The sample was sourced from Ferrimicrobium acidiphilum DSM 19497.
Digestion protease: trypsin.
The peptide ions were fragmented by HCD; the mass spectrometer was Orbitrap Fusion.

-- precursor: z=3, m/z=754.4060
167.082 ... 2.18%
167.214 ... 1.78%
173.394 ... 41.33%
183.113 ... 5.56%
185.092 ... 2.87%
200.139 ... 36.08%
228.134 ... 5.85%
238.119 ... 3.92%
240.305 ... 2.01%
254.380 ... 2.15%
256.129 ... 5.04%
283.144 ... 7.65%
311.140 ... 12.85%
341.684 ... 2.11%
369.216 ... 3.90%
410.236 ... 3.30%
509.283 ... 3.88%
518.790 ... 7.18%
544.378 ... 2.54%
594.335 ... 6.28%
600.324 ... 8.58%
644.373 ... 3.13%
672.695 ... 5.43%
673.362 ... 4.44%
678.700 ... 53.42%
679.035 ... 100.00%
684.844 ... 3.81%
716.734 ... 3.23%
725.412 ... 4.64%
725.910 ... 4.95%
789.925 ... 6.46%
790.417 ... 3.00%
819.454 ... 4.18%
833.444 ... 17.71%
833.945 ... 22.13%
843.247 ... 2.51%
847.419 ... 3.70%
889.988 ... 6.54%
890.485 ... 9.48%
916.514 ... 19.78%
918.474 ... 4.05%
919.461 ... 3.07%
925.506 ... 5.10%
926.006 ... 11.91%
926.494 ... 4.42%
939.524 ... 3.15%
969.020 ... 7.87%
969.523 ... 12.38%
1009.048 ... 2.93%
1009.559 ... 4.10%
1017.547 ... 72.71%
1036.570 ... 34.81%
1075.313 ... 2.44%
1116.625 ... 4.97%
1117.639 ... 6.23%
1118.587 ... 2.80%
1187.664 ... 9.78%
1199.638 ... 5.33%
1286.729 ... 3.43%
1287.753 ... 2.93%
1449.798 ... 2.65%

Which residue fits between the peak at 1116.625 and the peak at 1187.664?
Difference 71.039, in line with alanine (A) (residue mass 71.037).

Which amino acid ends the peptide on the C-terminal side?
Arginine (R).

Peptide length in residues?
Length: 21 residues.

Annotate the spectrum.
{"a2": 200.139, "b2": 228.134, "int(PSA-H2O)": 238.119, "int(PSA)": 256.129, "int(LPSA)": 369.216, "y7++": 410.236, "y9++": 509.283, "y11++": 594.335, "y19+++": 678.700, "y19+++ isotope": 679.035, "y13++": 725.412, "y13++ isotope": 725.910, "y14++": 789.925, "b15++": 790.417, "y7": 819.454, "y15++": 833.444, "y15++ isotope": 833.945, "y16++": 889.988, "y16++ isotope": 890.485, "y8": 916.514, "y17++": 925.506, "y18++": 969.020, "y18++ isotope": 969.523, "y19-NH3++": 1009.048, "y19-NH3++ isotope": 1009.559, "y9": 1017.547, "y10": 1116.625, "y11": 1187.664, "y12": 1286.729, "y13": 1449.798}

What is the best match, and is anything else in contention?
NLPSALSEYVAVTPHGVTIHR, 99%